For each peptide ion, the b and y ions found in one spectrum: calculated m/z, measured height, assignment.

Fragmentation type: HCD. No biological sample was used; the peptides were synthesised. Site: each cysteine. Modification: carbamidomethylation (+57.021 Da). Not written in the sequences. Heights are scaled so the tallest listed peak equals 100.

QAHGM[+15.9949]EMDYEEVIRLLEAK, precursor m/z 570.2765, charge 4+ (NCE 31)
147.113=21 [y1+]
218.150=51 [y2+]
271.113=4 [b5++]
335.634=16 [b6++]
337.162=1 [b3+]
347.193=8 [y3+]
365.235=1 [y6++]
401.155=1 [b7++]
421.777=3 [y7++]
454.926=4 [y11+++]
458.668=7 [b8++]
460.277=3 [y4+]
471.311=10 [y8++]
535.832=30 [y9++]
541.219=6 [b5+]
573.361=2 [y5+]
600.353=47 [y10++]
670.261=34 [b6+]
681.885=60 [y11++]
693.668=2 [y17+++]
729.462=5 [y6+]
739.398=100 [y12++]
801.302=2 [b7+]
804.919=15 [y13++]
842.546=9 [y7+]
869.440=5 [y14++]
916.329=7 [b8+]
941.614=7 [y8+]
1070.657=6 [y9+]
1199.699=4 [y10+]

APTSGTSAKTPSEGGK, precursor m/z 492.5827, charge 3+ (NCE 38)
131.081=2 [y3++]
147.113=12 [y1+]
169.097=21 [b2+]
204.134=12 [y2+]
261.156=36 [y3+]
270.145=3 [b3+]
287.645=17 [y6++]
338.169=3 [y7++]
390.198=12 [y4+]
402.217=5 [y8++]
437.735=2 [y9++]
477.230=20 [y5+]
481.251=7 [y10++]
531.775=8 [y11++]
560.286=15 [y12++]
574.283=100 [y6+]
602.278=3 [b7+]
603.802=34 [y13++]
636.807=3 [b14++]
654.326=38 [y14++]
675.331=41 [y7+]
702.852=5 [y15++]
803.426=15 [y8+]
874.463=10 [y9+]
961.495=12 [y10+]
1062.543=2 [y11+]
1119.564=4 [y12+]
1206.596=2 [y13+]

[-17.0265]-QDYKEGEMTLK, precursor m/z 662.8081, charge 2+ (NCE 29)
147.113=76 [y1+]
227.066=3 [b2+]
260.197=34 [y2+]
361.245=19 [y3+]
468.247=37 [y8++]
492.285=25 [y4+]
518.225=11 [b4+]
549.779=87 [y9++]
607.292=3 [y10++]
621.328=4 [y5+]
647.267=41 [b5+]
678.349=93 [y6+]
704.289=5 [b6+]
807.392=100 [y7+]
833.331=18 [b7+]
935.487=16 [y8+]
964.372=10 [b8+]
1065.419=17 [b9+]
1178.503=15 [b10+]

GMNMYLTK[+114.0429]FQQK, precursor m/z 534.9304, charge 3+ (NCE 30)
147.113=63 [y1+]
189.069=37 [b2+]
275.171=23 [y2+]
303.112=23 [b3+]
403.230=32 [y3+]
447.246=30 [y6++]
503.788=23 [y7++]
550.298=83 [y4+]
585.319=30 [y8++]
650.840=25 [y9++]
707.861=34 [y10++]
792.436=55 [y5+]
893.484=100 [y6+]
1006.568=70 [y7+]
1169.631=33 [y8+]

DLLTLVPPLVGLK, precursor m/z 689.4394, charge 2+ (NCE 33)
147.113=2 [y1+]
229.118=31 [b2+]
317.218=3 [y3+]
342.202=10 [b3+]
362.242=3 [y7++]
416.287=5 [y4+]
443.250=12 [b4+]
556.334=4 [b5+]
626.424=6 [y6+]
655.403=1 [b6+]
723.476=100 [y7+]
822.545=27 [y8+]
935.629=10 [y9+]
1036.677=14 [y10+]
1149.760=1 [y11+]

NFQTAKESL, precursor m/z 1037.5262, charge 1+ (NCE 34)
132.102=8 [y1+]
262.119=39 [b2+]
390.177=97 [b3+]
476.271=100 [y4+]
491.225=50 [b4+]
547.309=52 [y5+]
562.262=24 [b5+]
648.356=32 [y6+]
819.400=74 [b7+]

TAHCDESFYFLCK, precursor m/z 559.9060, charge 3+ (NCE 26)
147.113=12 [y1+]
284.152=7 [y4++]
307.143=33 [y2+]
310.151=5 [b3+]
357.629=8 [b6++]
365.683=25 [y5++]
401.145=15 [b7++]
420.228=37 [y3+]
439.217=8 [y6++]
474.679=9 [b8++]
556.211=4 [b9++]
567.296=97 [y4+]
585.209=9 [b5+]
714.251=22 [b6+]
730.359=100 [y5+]
801.283=47 [b7+]
877.428=20 [y6+]
948.352=45 [b8+]
964.460=6 [y7+]
1111.415=14 [b9+]
1258.483=4 [b10+]

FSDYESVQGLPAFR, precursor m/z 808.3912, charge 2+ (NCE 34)
175.119=19 [y1+]
235.108=13 [b2+]
322.187=6 [y2+]
350.135=44 [b3+]
393.224=5 [y3+]
490.277=100 [y4+]
513.198=4 [b4+]
603.361=9 [y5+]
642.241=3 [b5+]
660.383=58 [y6+]
729.273=1 [b6+]
788.441=54 [y7+]
887.510=21 [y8+]
974.542=51 [y9+]
1103.584=25 [y10+]
1266.648=9 [y11+]
1381.675=7 [y12+]
1468.707=4 [y13+]

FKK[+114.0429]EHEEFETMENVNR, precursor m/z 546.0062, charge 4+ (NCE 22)
175.119=2 [y1+]
194.619=2 [y3++]
251.640=3 [y4++]
289.162=19 [y2+]
316.162=5 [y5++]
381.682=4 [y6++]
388.230=14 [y3+]
432.206=1 [y7++]
440.207=3 [b9+++]
473.889=7 [b10+++]
502.273=44 [y4+]
512.225=2 [y12+++]
517.570=2 [b11+++]
521.751=2 [b7++]
560.584=4 [b12+++]
595.285=3 [b8++]
598.598=1 [b13+++]
631.316=43 [y5+]
631.621=1 [b14+++]
659.807=25 [b9++]
710.331=100 [b10++]
762.356=7 [y6+]
767.833=4 [y12++]
775.851=38 [b11++]
840.372=19 [b12++]
897.394=10 [b13++]

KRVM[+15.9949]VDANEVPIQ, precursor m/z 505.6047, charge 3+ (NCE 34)
147.076=100 [y1+]
260.160=13 [y2+]
357.213=16 [y3+]
373.205=1 [b6++]
408.723=2 [b7++]
465.745=10 [b8++]
530.266=41 [b9++]
579.800=15 [b10++]
628.327=3 [b11++]
630.376=2 [b5+]
745.403=4 [b6+]
816.440=3 [b7+]
930.483=3 [b8+]
1059.525=9 [b9+]
1158.594=4 [b10+]

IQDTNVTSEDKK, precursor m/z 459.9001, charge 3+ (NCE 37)
147.113=27 [y1+]
242.150=47 [b2+]
275.208=90 [y2+]
303.658=5 [y5++]
354.182=3 [y6++]
357.177=22 [b3+]
390.235=37 [y3+]
458.225=14 [b4+]
460.738=1 [y8++]
519.277=18 [y4+]
572.267=21 [b5+]
606.309=85 [y5+]
616.294=1 [b11++]
671.336=9 [b6+]
707.357=100 [y6+]
806.425=17 [y7+]
920.468=10 [y8+]
1021.516=6 [y9+]
1136.543=3 [y10+]

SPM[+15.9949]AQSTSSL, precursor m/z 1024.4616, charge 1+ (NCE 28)
185.092=5 [b2+]
332.127=11 [b3+]
403.165=42 [b4+]
494.246=5 [y5+]
531.223=100 [b5+]
618.255=42 [b6+]
622.304=18 [y6+]
693.341=15 [y7+]
719.303=16 [b7+]
806.335=16 [b8+]
840.377=7 [y8+]
893.367=12 [b9+]
937.430=12 [y9+]

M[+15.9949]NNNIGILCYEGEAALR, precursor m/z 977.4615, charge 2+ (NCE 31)
175.119=10 [y1+]
262.086=18 [b2+]
288.203=4 [y2+]
359.240=6 [y3+]
376.129=13 [b3+]
430.277=13 [y4+]
490.171=30 [b4+]
559.320=3 [y5+]
603.255=31 [b5+]
616.341=24 [y6+]
660.277=5 [b6+]
745.384=16 [y7+]
773.361=4 [b7+]
886.445=2 [b8+]
908.447=21 [y8+]
1068.478=48 [y9+]
1181.562=74 [y10+]
1294.646=16 [y11+]
1351.667=100 [y12+]
1464.752=13 [y13+]
1578.794=7 [y14+]
1692.837=2 [y15+]